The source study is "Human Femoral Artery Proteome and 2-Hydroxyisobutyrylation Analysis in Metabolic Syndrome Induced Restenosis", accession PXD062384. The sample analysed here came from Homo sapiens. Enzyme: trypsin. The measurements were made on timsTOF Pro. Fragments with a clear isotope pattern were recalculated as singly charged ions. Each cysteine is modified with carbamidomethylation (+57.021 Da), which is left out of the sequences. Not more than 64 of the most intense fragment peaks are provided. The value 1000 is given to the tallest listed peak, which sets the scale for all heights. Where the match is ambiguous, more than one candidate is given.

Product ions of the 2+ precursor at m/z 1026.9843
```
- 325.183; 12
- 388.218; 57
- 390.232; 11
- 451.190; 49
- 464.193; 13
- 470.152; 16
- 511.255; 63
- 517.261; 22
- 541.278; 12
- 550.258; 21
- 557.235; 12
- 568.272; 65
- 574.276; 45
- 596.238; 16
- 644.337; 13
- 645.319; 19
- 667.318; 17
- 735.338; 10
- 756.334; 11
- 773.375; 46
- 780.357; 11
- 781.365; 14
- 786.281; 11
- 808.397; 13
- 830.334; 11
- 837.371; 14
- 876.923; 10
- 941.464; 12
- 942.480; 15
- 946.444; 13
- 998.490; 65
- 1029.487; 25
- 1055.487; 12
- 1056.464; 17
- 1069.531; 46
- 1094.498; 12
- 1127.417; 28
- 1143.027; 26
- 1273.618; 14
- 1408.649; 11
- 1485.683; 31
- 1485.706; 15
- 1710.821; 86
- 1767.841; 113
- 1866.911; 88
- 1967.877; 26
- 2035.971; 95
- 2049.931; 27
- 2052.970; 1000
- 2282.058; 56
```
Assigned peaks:
mz,ion
517.261,y5
645.319,y7
1055.487,y11
941.464,b10
998.490,b11
1408.649,b15
1094.498,y12-H2O
2052.970,p
Hits:
#1 ANLACSPLGGGEPSPGAGEPSK, toss-up